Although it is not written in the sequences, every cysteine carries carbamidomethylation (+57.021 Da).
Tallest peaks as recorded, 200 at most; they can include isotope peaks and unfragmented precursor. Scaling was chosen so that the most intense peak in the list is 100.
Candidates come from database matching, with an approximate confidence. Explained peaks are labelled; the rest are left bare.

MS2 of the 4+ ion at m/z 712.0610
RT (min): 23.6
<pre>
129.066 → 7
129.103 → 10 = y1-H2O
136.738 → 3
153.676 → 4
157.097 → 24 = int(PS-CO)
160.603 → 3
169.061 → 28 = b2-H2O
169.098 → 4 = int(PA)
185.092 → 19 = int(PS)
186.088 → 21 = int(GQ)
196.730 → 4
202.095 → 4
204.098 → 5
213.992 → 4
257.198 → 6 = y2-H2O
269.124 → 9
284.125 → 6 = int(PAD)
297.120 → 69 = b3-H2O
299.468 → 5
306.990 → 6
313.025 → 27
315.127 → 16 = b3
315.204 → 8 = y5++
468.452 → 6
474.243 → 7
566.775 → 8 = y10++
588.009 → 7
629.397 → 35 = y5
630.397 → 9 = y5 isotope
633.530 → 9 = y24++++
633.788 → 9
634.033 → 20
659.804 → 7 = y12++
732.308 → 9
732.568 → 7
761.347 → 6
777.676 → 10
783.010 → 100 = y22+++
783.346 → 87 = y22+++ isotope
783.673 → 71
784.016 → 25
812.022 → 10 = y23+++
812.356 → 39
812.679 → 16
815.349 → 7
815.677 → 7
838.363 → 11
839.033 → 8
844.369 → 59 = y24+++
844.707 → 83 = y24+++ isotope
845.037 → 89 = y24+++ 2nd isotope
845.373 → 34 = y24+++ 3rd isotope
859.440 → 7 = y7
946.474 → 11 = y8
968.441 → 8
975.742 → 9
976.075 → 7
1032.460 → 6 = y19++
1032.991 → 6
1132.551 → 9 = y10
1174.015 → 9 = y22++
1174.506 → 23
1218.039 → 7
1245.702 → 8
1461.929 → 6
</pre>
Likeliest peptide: EGQPSPADEKGNDSDGEGESDDPEKKK
Confidence: 0.90
Elemental formula: C113H177N33O53 | Intensity explained: 65% | Backbone bonds with an ion: 9 of 26 | Source protein: Vacuolar protein sorting-associated protein 4B (VPS4B, O75351) | Species: Homo sapiens | Order taken from the database: E1-Q3, P6-D8, E9-D15, G16-E17, G18-E19, P23-K27

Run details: Species of origin: Homo sapiens. Peptides were produced with trypsin as the protease. The technique used to fragment the peptides was HCD.